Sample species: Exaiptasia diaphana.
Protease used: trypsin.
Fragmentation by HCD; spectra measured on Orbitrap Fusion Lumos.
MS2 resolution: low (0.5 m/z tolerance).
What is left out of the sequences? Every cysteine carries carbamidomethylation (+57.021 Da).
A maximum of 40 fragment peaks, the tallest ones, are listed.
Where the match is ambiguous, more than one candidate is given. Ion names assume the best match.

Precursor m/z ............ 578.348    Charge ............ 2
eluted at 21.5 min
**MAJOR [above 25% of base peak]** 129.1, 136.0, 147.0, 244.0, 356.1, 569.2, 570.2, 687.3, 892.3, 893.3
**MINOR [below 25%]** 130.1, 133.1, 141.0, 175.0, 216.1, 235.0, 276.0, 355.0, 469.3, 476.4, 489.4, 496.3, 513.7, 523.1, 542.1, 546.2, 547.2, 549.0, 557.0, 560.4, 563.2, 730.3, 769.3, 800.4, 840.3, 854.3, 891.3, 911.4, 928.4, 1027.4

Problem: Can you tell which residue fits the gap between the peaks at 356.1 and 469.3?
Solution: The peaks are 113.2 apart, matching leucine or isoleucine (L/I) with residue mass 113.1.

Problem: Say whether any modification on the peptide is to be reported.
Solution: Nope.

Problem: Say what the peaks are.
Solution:
* 129.1 = y1-18
* 570.2 = p-17^2
* 569.2 = p-18^2
* 147.0 = y1
* 356.1 = b3
* 687.3 = y7
* 800.4 = y8
* 928.4 = y9
* 1027.4 = y10
* 911.4 = y9-17
* 469.3 = b4

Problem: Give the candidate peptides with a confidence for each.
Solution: KVQIGNVQAAK
Match probability: 99%
Other possibilities: nothing close

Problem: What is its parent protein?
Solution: T-complex protein 1 subunit gamma (A0A913YNL1), residues 17 to 27.

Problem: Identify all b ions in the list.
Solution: b3 and b4.

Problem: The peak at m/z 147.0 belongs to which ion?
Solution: m/z 147.0 corresponds to y1, i.e. the last residue (K), charge 1+.